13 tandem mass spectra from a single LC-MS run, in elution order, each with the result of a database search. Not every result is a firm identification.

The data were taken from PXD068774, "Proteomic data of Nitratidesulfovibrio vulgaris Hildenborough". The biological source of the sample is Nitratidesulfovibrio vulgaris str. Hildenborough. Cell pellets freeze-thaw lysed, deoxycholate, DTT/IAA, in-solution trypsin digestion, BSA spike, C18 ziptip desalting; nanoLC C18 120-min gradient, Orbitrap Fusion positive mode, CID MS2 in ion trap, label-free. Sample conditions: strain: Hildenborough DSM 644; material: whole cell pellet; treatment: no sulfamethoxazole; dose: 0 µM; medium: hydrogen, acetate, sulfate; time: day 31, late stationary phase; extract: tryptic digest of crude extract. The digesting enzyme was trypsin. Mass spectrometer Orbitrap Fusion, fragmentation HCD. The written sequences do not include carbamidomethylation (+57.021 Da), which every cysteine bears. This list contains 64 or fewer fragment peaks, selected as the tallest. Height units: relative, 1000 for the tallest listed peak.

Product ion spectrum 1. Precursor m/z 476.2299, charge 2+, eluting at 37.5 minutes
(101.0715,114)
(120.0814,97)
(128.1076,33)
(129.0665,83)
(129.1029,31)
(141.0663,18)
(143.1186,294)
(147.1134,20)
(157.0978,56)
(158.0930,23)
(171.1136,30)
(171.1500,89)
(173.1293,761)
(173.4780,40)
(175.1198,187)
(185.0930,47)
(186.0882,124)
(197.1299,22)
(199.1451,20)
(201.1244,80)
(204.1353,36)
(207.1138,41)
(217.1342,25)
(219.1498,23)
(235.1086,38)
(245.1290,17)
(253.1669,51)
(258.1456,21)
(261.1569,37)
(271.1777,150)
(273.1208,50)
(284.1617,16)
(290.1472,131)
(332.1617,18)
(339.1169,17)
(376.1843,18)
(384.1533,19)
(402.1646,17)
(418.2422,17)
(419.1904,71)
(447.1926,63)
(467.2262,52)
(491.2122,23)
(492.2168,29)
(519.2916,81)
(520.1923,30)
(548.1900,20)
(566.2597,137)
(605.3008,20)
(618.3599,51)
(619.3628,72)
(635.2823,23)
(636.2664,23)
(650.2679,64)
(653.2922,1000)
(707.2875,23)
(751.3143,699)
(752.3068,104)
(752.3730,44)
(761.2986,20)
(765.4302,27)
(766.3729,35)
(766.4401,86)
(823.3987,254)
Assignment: GAGISFEDR
Confidence: 0.99
Not ruled out: none found
Molecular formula: C40H62N12O15
Theoretical neutral mass: 950.4458 Da
Mass error: -0.5 ppm
Species: Nitratidesulfovibrio vulgaris
Stretches of unproven order: G1-A2
Peak labels: 101.0715 is a2 | 120.0814 is imm(F) | 129.0665 is b2 | 143.1186 is int GI-28 | 158.0930 is a3 | 171.1136 is int GI | 173.1293 is int IS-28 | 175.1198 is y1 | 186.0882 is b3 | 201.1244 is int IS | 207.1138 is int SF-28 | 235.1086 is int SF | 258.1456 is int GIS | 273.1208 is y2-17 | 290.1472 is y2 | 402.1646 is y3-17 | 419.1904 is y3 | 467.2262 is p-18^2 | 566.2597 is y4 | 635.2823 is y5-18 | 636.2664 is y5-17 | 653.2922 is y5 | 766.3729 is y6 | 823.3987 is y7
Probable co-eluting peptide: SPFVTSGVR, 2+, precursor 475.26. Ions: 185.0930 is b2 | 332.1617 is b3 | 418.2422 is y4 | 519.2916 is y5 | 618.3599 is y6 | 765.4302 is y7

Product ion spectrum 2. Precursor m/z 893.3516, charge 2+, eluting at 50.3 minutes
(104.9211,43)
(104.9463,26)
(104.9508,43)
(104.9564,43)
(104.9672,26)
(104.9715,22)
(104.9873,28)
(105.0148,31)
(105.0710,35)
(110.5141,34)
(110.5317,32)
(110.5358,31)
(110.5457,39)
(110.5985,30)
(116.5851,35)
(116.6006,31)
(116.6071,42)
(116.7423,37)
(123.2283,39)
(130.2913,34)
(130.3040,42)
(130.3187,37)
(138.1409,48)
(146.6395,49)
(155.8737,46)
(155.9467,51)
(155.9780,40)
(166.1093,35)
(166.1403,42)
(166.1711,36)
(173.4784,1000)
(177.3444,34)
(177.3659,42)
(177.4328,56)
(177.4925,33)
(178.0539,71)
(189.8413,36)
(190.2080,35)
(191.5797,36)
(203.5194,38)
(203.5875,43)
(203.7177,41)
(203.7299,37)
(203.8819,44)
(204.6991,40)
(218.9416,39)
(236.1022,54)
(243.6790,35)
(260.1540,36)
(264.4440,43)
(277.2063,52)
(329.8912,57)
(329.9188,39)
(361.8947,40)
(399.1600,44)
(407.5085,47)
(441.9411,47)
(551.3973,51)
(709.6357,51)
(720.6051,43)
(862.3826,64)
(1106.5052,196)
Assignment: CTEECPFGALDDDEK
Confidence: 0.60
Not ruled out: none found
Peak labels: 862.3826 is y8 | 1106.5052 is y10

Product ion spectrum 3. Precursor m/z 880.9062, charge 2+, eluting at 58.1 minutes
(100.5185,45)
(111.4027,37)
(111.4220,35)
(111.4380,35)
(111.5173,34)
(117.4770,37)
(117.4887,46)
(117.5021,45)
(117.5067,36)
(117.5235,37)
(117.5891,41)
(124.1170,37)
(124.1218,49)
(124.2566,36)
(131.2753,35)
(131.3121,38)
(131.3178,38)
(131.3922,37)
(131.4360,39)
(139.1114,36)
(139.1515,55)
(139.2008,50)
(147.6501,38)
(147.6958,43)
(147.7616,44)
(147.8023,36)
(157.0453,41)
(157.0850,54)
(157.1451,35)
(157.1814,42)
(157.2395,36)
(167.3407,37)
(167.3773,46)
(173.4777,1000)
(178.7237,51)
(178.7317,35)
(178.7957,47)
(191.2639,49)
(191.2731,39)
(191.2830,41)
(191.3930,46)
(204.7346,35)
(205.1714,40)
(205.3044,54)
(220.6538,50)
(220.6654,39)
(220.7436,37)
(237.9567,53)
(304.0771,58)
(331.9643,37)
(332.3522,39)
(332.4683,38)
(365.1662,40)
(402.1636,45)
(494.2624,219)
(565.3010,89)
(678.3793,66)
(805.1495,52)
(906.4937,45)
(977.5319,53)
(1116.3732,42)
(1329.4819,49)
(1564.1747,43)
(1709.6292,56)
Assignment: MSSEGEYAEVIAPYSK
Confidence: 0.90
Not ruled out: none found
Molecular formula: C77H117N17O28S
Theoretical neutral mass: 1759.7975 Da
Mass error: +0.2 ppm
Species: Nitratidesulfovibrio vulgaris
Stretches of unproven order: M1-Y7, E9-V10, P13-K16
Peak labels: 494.2624 is y4 | 565.3010 is y5 | 678.3793 is y6 | 906.4937 is y8 | 977.5319 is y9

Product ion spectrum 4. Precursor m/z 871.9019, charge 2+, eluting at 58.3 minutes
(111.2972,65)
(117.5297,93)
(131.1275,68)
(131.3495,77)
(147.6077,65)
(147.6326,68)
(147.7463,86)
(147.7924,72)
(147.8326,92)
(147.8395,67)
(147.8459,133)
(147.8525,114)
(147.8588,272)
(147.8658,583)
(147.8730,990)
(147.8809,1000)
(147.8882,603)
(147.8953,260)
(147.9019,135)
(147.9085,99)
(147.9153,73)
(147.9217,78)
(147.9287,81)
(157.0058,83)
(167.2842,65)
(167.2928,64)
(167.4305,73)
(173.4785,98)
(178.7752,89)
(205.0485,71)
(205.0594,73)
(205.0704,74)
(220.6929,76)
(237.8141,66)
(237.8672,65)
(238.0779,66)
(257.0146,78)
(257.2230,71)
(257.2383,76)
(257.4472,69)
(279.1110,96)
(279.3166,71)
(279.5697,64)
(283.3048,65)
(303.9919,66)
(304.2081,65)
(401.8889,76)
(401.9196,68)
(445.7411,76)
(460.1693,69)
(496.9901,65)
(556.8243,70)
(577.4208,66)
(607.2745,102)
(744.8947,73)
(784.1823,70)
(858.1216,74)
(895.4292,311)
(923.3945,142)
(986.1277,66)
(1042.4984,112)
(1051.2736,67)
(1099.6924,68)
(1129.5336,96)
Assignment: VNDGDLSFGNDAYISR
Confidence: 0.60
Not ruled out: none found
Peak labels: 895.4292 is y8 | 1042.4984 is y9 | 1129.5336 is y10

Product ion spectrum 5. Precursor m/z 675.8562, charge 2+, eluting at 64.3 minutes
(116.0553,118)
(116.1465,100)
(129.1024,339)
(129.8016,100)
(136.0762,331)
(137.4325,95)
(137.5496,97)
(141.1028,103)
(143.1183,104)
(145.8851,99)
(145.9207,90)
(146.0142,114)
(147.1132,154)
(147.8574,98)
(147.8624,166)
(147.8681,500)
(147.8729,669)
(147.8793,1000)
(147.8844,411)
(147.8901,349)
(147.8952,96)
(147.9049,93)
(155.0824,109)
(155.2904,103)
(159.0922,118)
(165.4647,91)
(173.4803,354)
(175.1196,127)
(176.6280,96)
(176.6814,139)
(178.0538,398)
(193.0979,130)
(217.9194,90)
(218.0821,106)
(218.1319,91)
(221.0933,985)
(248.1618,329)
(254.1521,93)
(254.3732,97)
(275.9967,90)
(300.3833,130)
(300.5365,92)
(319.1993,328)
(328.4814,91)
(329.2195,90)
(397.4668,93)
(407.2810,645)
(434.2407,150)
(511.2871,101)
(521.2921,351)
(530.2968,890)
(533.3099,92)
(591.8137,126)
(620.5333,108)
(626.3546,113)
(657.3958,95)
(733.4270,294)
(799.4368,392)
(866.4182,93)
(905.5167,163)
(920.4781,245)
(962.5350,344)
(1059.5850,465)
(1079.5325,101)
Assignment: YGAPGTASIVWTK
Confidence: 0.99
Not ruled out: none found
Molecular formula: C63H95N15O18
Theoretical neutral mass: 1349.6980 Da
Mass error: -0.1 ppm
Species: Nitratidesulfovibrio vulgaris
Stretches of unproven order: Y1-G2, T6-A7, S8-I9
Peak labels: 129.1024 is y1-18 | 136.0762 is imm(Y) | 147.1132 is y1 | 159.0922 is imm(W) | 193.0979 is a2 | 221.0933 is b2 | 248.1618 is y2 | 434.2407 is y3 | 521.2921 is y10-18^2 | 530.2968 is y10^2 | 533.3099 is y4 | 733.4270 is y6 | 905.5167 is y8 | 962.5350 is y9 | 1059.5850 is y10

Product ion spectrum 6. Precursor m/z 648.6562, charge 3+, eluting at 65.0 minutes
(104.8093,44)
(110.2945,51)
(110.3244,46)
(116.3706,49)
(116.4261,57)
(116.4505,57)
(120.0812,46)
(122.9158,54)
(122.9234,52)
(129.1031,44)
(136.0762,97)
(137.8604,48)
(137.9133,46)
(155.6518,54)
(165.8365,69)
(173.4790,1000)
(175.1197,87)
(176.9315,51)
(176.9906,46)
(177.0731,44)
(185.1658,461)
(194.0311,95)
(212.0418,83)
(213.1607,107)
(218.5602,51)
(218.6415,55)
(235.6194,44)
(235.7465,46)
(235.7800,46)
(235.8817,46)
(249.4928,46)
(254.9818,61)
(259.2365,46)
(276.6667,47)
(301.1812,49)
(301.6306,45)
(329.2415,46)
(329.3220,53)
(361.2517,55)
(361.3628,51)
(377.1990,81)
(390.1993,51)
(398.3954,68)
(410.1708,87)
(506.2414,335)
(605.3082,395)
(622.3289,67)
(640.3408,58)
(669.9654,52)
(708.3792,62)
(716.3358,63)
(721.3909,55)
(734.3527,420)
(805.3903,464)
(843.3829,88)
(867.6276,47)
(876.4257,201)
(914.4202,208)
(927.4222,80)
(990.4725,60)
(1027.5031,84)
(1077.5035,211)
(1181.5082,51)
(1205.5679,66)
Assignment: VIYYTVQSNAAEVEAMR
Confidence: 0.99
Not ruled out: none found
Molecular formula: C85H134N22O28S
Theoretical neutral mass: 1942.9459 Da
Mass error: +0.5 ppm
Species: Nitratidesulfovibrio vulgaris
Stretches of unproven order: V1-I2, Y3-T5, A15-M16
Peak labels: 136.0762 is imm(Y) | 175.1197 is y1 | 185.1658 is a2 | 213.1607 is b2 | 377.1990 is y3 | 506.2414 is y4 | 605.3082 is y5 | 622.3289 is b5-18 | 640.3408 is b5 | 716.3358 is y6-18 | 721.3909 is b6-18 | 734.3527 is y6 | 805.3903 is y7 | 876.4257 is y8 | 990.4725 is y9 | 1077.5035 is y10 | 1205.5679 is y11
Probable co-eluting peptide: IGVIAGCHVADGK, 2+, precursor 648.84. Ions: 390.1993 is y4 | 843.3829 is y8 | 914.4202 is y9 | 1027.5031 is y10

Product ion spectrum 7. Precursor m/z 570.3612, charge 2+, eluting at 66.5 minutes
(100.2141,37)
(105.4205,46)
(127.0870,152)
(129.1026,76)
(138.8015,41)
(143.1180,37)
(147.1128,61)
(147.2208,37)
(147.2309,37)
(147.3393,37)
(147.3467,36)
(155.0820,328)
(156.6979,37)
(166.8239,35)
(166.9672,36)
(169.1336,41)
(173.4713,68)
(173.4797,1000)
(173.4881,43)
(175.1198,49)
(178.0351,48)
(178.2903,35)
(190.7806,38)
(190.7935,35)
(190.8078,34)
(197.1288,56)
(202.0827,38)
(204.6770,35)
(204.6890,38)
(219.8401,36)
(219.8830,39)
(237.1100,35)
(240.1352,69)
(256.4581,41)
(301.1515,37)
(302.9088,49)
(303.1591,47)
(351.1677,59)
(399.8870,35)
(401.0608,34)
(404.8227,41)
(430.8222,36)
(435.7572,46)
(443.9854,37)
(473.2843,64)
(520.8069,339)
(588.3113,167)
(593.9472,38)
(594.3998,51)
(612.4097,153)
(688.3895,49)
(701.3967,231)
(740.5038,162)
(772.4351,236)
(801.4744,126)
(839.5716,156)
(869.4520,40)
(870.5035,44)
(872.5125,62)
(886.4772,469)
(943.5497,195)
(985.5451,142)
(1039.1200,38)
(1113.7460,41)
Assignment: GGSVVKPLVGVK
Confidence: 0.90
Not ruled out: none found
Molecular formula: C52H94N14O14
Theoretical neutral mass: 1138.7074 Da
Mass error: +0.4 ppm
Species: Nitratidesulfovibrio vulgaris
Stretches of unproven order: G1-S3, P7-V11
Peak labels: 129.1026 is y1-18 | 147.1128 is y1 | 202.0827 is b3 | 301.1515 is b4 | 612.4097 is y6 | 740.5038 is y7 | 839.5716 is y8
Probable co-eluting peptide: GPVNALDNALR, 2+, precursor 570.31. Ions: 155.0820 is b2 | 175.1198 is y1 | 473.2843 is y4 | 588.3113 is y5 | 701.3967 is y6 | 772.4351 is y7 | 886.4772 is y8 | 985.5451 is y9

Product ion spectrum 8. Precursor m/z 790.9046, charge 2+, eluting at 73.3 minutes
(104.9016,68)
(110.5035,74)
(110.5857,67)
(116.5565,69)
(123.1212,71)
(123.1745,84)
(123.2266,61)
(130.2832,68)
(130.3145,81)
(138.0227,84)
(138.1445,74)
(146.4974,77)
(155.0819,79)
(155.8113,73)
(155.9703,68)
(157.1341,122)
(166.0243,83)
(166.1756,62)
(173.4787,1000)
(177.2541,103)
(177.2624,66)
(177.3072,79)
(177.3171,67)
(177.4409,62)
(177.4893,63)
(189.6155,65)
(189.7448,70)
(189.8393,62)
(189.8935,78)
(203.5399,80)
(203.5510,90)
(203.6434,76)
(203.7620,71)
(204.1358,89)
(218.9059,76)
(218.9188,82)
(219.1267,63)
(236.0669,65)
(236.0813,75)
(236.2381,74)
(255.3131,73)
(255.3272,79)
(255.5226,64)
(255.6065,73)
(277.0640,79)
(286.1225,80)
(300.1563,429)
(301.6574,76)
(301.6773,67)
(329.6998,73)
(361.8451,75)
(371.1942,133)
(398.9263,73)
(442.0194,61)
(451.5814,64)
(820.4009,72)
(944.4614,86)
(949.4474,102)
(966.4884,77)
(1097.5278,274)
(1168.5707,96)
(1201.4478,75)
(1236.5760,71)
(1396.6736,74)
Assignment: AIDLAMEATQYGIGK
Confidence: 0.90
Not ruled out: none found
Molecular formula: C69H113N17O23S
Theoretical neutral mass: 1579.7916 Da
Mass error: +1.9 ppm
Species: Nitratidesulfovibrio vulgaris
Stretches of unproven order: A1-I2, E7-I13, G14-K15
Peak labels: 157.1341 is a2 | 204.1358 is y2 | 300.1563 is b3 | 966.4884 is y9 | 1097.5278 is y10 | 1168.5707 is y11 | 1396.6736 is y13

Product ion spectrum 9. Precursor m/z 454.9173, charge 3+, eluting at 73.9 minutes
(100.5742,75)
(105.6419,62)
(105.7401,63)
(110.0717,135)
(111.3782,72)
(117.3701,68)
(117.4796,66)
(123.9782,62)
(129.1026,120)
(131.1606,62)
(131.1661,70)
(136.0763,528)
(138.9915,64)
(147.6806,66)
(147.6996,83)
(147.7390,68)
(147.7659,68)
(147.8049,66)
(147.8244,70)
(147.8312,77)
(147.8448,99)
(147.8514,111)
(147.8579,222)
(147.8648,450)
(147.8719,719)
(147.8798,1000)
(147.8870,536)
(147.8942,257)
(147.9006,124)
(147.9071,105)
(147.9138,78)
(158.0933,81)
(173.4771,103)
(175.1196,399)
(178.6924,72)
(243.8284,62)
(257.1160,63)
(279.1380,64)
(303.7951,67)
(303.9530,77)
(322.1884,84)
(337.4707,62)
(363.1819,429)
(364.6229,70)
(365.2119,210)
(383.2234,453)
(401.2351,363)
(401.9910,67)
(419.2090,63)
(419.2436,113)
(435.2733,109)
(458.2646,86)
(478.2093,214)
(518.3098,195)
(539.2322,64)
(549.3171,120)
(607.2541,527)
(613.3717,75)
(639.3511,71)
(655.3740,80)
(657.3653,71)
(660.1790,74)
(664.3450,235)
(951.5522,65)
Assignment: KVTEIQDNLFR
Confidence: 0.90
Not ruled out: none found
Molecular formula: C60H99N17O19
Theoretical neutral mass: 1361.7303 Da
Mass error: -0.2 ppm
Species: Nitratidesulfovibrio vulgaris
Stretches of unproven order: K1-E4, I5-Q6
Peak labels: 158.0933 is y1-17 | 175.1196 is y1 | 322.1884 is y2 | 435.2733 is y3 | 458.2646 is b4 | 549.3171 is y4 | 664.3450 is y5

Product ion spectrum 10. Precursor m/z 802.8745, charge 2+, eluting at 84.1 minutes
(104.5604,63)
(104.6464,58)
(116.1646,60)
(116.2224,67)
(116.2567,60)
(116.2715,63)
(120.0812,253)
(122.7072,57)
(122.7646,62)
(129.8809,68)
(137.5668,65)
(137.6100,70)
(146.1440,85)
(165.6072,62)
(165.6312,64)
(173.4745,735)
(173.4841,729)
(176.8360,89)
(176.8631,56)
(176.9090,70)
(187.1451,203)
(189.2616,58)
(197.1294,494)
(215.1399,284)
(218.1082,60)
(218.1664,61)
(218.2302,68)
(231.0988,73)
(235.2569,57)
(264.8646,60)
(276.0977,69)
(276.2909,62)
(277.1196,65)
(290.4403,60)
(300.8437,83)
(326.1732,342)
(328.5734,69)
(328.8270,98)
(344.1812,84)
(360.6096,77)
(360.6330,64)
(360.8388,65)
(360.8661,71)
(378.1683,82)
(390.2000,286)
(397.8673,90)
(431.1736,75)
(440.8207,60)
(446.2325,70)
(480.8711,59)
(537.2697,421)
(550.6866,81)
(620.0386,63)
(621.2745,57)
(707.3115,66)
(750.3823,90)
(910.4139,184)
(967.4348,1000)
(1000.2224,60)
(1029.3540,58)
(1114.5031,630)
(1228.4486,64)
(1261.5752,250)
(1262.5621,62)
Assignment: LTEFFGCNVFNEK
Confidence: 0.99
Not ruled out: none found
Molecular formula: C73H105N17O22S
Theoretical neutral mass: 1603.7341 Da
Mass error: +0.2 ppm
Species: Nitratidesulfovibrio vulgaris
Stretches of unproven order: L1-T2, N8-V9, N11-K13
Peak labels: 120.0812 is imm(F) | 187.1451 is a2 | 197.1294 is b2-18 | 215.1399 is b2 | 231.0988 is int TE | 277.1196 is int EF | 326.1732 is b3-18 | 344.1812 is b3 | 378.1683 is int TEF | 390.2000 is y3 | 431.1736 is int GCNV | 537.2697 is y4 | 750.3823 is y6 | 910.4139 is y7 | 967.4348 is y8 | 1114.5031 is y9 | 1261.5752 is y10

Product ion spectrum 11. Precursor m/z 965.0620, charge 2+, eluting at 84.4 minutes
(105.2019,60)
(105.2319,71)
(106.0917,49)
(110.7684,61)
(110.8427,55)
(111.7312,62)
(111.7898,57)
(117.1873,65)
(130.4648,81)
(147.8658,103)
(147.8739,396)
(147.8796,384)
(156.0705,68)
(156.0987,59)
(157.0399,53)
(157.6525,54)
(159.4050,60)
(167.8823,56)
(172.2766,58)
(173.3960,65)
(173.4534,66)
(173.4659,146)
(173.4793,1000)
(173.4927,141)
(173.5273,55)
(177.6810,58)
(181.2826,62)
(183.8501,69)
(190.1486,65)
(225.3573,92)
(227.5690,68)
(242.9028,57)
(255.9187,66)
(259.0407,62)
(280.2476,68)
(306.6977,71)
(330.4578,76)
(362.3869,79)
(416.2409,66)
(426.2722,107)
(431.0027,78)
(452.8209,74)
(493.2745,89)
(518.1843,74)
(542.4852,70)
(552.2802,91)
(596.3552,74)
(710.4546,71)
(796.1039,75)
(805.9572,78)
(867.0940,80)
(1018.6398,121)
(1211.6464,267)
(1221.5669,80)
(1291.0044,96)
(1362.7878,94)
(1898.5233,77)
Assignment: APTAIIGTGEPIVLPPAVGR
Confidence: 0.60
Not ruled out: none found
Peak labels: 596.3552 is y6 | 1018.6398 is y10 | 1362.7878 is y14

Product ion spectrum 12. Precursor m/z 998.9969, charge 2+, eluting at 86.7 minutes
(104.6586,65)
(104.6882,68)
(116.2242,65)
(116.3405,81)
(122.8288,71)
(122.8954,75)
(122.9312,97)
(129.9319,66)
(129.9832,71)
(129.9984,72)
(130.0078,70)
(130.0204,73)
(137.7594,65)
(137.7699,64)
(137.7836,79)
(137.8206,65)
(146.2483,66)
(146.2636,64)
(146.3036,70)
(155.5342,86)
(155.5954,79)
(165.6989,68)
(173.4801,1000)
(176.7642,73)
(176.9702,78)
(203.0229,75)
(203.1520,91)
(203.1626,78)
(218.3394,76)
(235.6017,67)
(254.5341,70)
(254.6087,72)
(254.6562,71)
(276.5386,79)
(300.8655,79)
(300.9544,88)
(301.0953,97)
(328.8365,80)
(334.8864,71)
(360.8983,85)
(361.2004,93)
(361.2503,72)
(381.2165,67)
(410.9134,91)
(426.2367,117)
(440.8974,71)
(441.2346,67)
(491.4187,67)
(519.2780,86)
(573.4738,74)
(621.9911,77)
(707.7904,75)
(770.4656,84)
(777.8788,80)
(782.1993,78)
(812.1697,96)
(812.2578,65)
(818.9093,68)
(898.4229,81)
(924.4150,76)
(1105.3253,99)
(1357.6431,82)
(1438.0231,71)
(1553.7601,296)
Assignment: GALTTPVCSVLSYEVTDGK
Confidence: 0.60
Not ruled out: none found
Peak labels: 426.2367 is b5-18 | 519.2780 is y5 | 818.9093 is y15-18^2 | 898.4229 is y8 | 1357.6431 is y12 | 1553.7601 is y14

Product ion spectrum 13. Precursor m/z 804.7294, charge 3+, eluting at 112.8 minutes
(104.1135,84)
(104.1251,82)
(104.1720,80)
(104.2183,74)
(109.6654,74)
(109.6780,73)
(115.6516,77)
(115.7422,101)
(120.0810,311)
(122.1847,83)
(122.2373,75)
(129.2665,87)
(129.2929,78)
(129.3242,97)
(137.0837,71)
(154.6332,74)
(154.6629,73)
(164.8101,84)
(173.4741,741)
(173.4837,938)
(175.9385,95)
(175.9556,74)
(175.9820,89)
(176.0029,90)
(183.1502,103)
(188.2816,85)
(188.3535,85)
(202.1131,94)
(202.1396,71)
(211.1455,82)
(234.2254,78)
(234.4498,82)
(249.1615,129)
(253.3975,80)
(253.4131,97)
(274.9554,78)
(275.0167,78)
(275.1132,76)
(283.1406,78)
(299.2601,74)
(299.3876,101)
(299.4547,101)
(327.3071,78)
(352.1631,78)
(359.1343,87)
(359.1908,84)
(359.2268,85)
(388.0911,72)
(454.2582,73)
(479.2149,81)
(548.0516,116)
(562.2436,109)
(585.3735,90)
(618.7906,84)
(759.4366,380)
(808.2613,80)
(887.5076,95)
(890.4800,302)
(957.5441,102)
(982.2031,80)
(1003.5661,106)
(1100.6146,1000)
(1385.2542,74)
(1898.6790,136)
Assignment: YLSDIMPANCFPLMSSPSLLR
Confidence: 0.90
Not ruled out: none found
Molecular formula: C107H170N26O31S3
Theoretical neutral mass: 2411.1687 Da
Mass error: -1.0 ppm
Species: Nitratidesulfovibrio vulgaris
Stretches of unproven order: Y1-D4, I5-F11, P17-R21
Peak labels: 120.0810 is imm(F) | 249.1615 is a2 | 283.1406 is int PAN | 479.2149 is b4 | 585.3735 is y5 | 759.4366 is y7 | 890.4800 is y8 | 1003.5661 is y9 | 1100.6146 is y10